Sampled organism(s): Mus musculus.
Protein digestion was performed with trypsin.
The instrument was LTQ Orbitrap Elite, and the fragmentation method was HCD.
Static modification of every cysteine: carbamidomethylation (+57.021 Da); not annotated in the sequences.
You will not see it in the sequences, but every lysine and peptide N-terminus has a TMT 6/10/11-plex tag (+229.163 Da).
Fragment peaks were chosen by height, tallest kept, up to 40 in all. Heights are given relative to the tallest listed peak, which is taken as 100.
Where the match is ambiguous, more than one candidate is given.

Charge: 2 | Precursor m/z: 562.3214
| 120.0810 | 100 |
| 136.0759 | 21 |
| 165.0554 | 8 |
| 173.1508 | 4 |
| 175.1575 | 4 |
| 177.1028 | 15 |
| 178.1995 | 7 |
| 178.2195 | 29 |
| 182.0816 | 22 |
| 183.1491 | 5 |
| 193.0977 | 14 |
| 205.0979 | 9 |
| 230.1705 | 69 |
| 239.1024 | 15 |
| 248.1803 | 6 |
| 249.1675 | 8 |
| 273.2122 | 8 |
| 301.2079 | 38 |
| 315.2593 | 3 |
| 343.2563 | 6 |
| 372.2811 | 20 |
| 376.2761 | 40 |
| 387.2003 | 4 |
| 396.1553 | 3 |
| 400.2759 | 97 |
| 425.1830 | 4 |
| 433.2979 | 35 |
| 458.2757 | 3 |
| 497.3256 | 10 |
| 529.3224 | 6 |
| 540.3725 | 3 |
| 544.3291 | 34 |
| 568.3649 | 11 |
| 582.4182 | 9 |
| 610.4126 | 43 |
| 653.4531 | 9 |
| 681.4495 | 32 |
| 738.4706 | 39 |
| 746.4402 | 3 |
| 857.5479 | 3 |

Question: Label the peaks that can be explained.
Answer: 182.0816 y1 +Y | 239.1024 y2 +G | 301.2079 b1 +A | 400.2759 b2 +V | 497.3256 b3 +P | 610.4126 b4 +L | 681.4495 b5 +A | 738.4706 b6 +G | 425.1830 y4-H2O | 273.2122 a1 | 372.2811 a2 | 582.4182 a4 | 653.4531 a5 | 177.1028 GF-CO internal | 205.0979 GF internal | 120.0810 Imm-F | 136.0759 Imm-Y | 230.1705 tag ion

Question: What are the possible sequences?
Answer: AVPLAGFGY
Reliability: 0.99
Close rivals: -

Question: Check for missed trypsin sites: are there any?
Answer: It has none.

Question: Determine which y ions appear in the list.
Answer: y1 and y2.

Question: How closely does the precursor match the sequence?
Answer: From the calculated m/z, 562.3211, an error of +0.5 ppm follows.

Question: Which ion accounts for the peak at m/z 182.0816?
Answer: It is y1 at m/z 182.0816: the last residue (Y), charge 1+.